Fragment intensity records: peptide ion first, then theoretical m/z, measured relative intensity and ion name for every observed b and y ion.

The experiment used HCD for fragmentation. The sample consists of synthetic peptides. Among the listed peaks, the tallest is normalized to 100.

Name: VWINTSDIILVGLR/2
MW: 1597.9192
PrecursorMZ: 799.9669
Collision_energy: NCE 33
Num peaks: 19
175.119 13 y1
286.155 100 b2
288.203 2 y2
345.224 21 y3
399.239 5 b3
444.293 10 y4
513.282 2 b4
557.377 15 y5
614.330 1 b5
670.461 19 y6
783.545 25 y7
816.389 1 b7
898.572 17 y8
929.473 1 b8
985.604 39 y9
1086.652 39 y10
1200.695 95 y11
1313.779 74 y12
1499.858 1 y13

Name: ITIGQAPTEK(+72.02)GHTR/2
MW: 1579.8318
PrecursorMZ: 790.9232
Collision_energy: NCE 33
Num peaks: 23
175.119 14 y1
215.139 13 b2
276.167 3 y2
328.223 1 b3
385.245 2 b4
413.226 2 y3
470.247 8 y4
499.257 12 y8^2
513.303 2 b5
534.775 4 y9^2
584.340 2 b6
627.315 4 y11^2
670.363 8 y5
683.857 5 y12^2
734.381 2 y13^2
799.406 4 y6
900.453 5 y7
997.506 100 y8
1068.543 32 y9
1196.602 7 y10
1253.623 31 y11
1366.707 9 y12
1467.755 2 y13

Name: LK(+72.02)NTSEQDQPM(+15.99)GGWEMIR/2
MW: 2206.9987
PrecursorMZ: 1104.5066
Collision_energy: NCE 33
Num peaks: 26
175.119 23 y1
288.203 11 y2
314.207 59 b2
419.243 13 y3
428.250 25 b3
529.298 11 b4
546.752 2 y9^2
548.286 10 y4
616.330 2 b5
734.365 6 y5
745.373 3 b6
791.387 6 y6
840.361 1 y14^2
848.408 18 y7
873.431 2 b7
988.458 4 b8
995.444 8 y8
1092.496 100 y9
1116.517 3 b9
1220.555 22 y10
1335.582 19 y11
1463.641 13 y12
1592.683 8 y13
1679.715 10 y14
1780.763 6 y15
1894.806 5 y16

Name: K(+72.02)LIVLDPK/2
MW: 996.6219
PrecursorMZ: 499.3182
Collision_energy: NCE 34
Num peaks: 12
147.113 15 y1
244.166 100 y2
314.207 29 b2
359.193 4 y3
427.292 29 b3
472.277 5 y4
526.360 5 b4
571.345 10 y5
639.444 1 b5
684.429 24 y6
754.471 1 b6
797.513 6 y7

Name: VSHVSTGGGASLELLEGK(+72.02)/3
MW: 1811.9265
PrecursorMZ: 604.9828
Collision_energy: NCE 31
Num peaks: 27
110.071 12 y1^2
187.108 18 b2
203.103 3 y3^2
306.161 11 b6^2
324.167 24 b3
363.182 8 b8^2
391.693 12 b9^2
423.235 36 b4
427.212 10 b10^2
437.250 10 y7^2
470.728 11 b11^2
480.766 4 y8^2
510.267 16 b5
516.285 1 y9^2
611.315 7 b6
668.336 8 b7
725.358 11 b8
760.409 100 y6
782.379 49 b9
853.416 36 b10
873.493 22 y7
940.448 17 b11
960.525 30 y8
1031.562 3 y9
1053.532 8 b12
1088.583 3 y10
1145.605 2 y11

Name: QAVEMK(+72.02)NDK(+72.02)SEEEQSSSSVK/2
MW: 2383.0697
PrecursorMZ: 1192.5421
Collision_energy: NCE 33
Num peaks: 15
200.103 62 b2
299.171 54 b3
333.213 28 y3
420.245 31 y4
428.214 29 b4
507.277 34 y5
594.309 71 y6
722.368 45 y7
851.411 53 y8
980.453 41 y9
1109.496 60 y10
1196.528 100 y11
1396.644 43 y12
1511.671 28 y13
1625.714 51 y14

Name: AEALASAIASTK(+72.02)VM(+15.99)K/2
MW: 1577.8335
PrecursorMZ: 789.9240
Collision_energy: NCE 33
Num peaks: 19
147.113 14 y1
201.087 61 b2
272.124 100 b3
294.148 20 y2
385.208 17 b4
393.217 19 y3
456.245 9 b5
543.277 9 b6
593.333 11 y4
614.314 9 b7
694.380 9 y5
727.398 6 b8
781.412 37 y6
852.450 52 y7
965.534 42 y8
1036.571 20 y9
1123.603 41 y10
1194.640 33 y11
1307.724 6 y12

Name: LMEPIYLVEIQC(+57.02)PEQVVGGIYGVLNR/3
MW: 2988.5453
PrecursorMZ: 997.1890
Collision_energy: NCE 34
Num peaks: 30
175.119 12 y1
245.132 13 b2
289.162 9 y2
374.174 8 b3
402.246 15 y3
471.227 5 b4
501.314 4 y4
524.301 1 y10^2
558.336 22 y5
584.311 5 b5
721.399 34 y6
747.375 12 b6
750.912 1 y14^2
830.927 2 y15^2
834.483 7 y7
860.459 10 b7
891.505 28 y8
948.526 100 y9
959.527 10 b8
1047.595 84 y10
1088.570 10 b9
1146.663 28 y11
1201.654 3 b10
1274.722 11 y12
1329.712 1 b11
1403.764 3 y13
1489.743 1 b12
1500.817 26 y14
1660.848 6 y15
1788.906 2 y16

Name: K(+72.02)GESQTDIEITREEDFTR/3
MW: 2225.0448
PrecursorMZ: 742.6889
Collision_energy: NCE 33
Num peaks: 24
175.119 15 y1
258.145 42 b2
276.167 2 y2
387.187 50 b3
423.235 42 y3
474.219 5 b4
476.728 1 y7^2
527.252 5 y8^2
538.262 5 y4
583.794 12 y9^2
602.278 2 b5
648.315 10 y10^2
667.305 4 y5
704.857 52 y11^2
762.370 20 y12^2
796.347 4 y6
812.894 48 y13^2
818.353 2 b7
876.924 27 y14^2
902.416 1 b15^2
920.440 86 y15^2
975.950 17 b16^2
984.961 43 y16^2
1013.472 100 y17^2

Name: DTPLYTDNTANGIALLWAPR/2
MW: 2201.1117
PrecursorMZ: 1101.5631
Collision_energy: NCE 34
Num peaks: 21
175.119 34 y1
217.082 11 b2
272.172 59 y2
314.135 28 b3
343.209 83 y3
427.219 36 b4
529.288 70 y4
590.282 33 b5
642.372 62 y5
755.456 39 y6
826.493 68 y7
939.577 13 y8
993.526 8 y18^2
996.599 50 y9
1110.642 59 y10
1181.679 73 y11
1282.727 52 y12
1396.770 61 y13
1511.797 57 y14
1612.844 100 y15
1775.907 35 y16

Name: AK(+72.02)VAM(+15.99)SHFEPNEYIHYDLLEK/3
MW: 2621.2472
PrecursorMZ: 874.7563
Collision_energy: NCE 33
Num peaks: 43
147.113 27 y1
272.160 100 b2
276.155 19 y2
371.229 30 b3
389.239 10 y3
407.200 1 b7^2
442.266 6 b4
459.240 20 y7^2
502.324 17 y4
515.782 3 y8^2
545.255 1 b9^2
589.301 3 b5
597.314 6 y9^2
617.350 13 y5
650.803 4 b11^2
676.333 2 b6
715.324 8 b12^2
767.383 14 y12^2
780.414 29 y6
813.392 3 b7
905.438 2 y14^2
917.473 45 y7
921.928 4 b15^2
960.461 5 b8
973.968 8 y15^2
1017.484 7 y16^2
1030.557 16 y8
1060.973 9 b17^2
1089.503 24 b9
1091.001 3 y17^2
1117.515 7 b18^2
1126.520 12 y18^2
1174.057 2 b19^2
1176.054 9 y19^2
1193.620 11 y9
1322.663 5 y10
1429.642 6 b12
1436.706 2 y11
1533.758 28 y12
1592.705 4 b13
1662.801 8 y13
1705.789 4 b14
1809.869 5 y14

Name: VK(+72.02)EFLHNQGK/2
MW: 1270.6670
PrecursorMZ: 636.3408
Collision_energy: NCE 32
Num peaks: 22
147.113 40 y1
204.134 29 y2
300.192 88 b2
332.193 20 y3
348.693 3 y6^2
413.727 7 b6^2
422.227 12 y7^2
429.234 67 b3
446.236 66 y4
534.777 8 b8^2
563.288 2 b9^2
576.303 22 b4
583.295 39 y5
586.807 52 y9^2
689.387 11 b5
696.379 26 y6
826.446 18 b6
843.447 55 y7
940.489 5 b7
972.490 100 y8
1125.569 6 b9
1172.606 8 y9

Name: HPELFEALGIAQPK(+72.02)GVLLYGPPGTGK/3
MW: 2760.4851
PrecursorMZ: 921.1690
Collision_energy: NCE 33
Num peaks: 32
147.113 9 y1
204.134 7 y2
235.119 15 b2
278.658 2 y6^2
305.182 3 y3
362.203 4 y4
412.701 6 b7^2
459.256 18 y5
469.243 4 b8^2
477.246 5 b4
497.753 13 b9^2
554.295 6 b10^2
556.309 79 y6
589.814 3 b11^2
613.330 67 y7
624.314 4 b5
728.414 30 y14^2
753.357 13 b6
776.394 50 y8
802.428 2 b14^2
824.394 38 b7
889.478 25 y9
937.478 24 b8
994.499 100 b9
1002.562 31 y10
1101.630 5 y11
1107.583 30 b10
1158.652 30 y12
1178.620 28 b11
1306.679 46 b12
1358.768 6 y13
1455.821 57 y14

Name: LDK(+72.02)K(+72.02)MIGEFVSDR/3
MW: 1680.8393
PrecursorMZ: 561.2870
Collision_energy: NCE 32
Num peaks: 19
175.119 100 y1
229.118 42 b2
290.146 9 y2
312.161 11 y5^2
315.179 15 b4^2
377.178 51 y3
429.234 40 b3
476.246 53 y4
623.315 45 y5
629.350 67 b4
727.371 6 y11^2
752.357 19 y6
754.371 3 b12^2
760.391 29 b5
809.379 74 y7
873.475 2 b6
922.463 5 y8
930.496 6 b7
1059.539 1 b8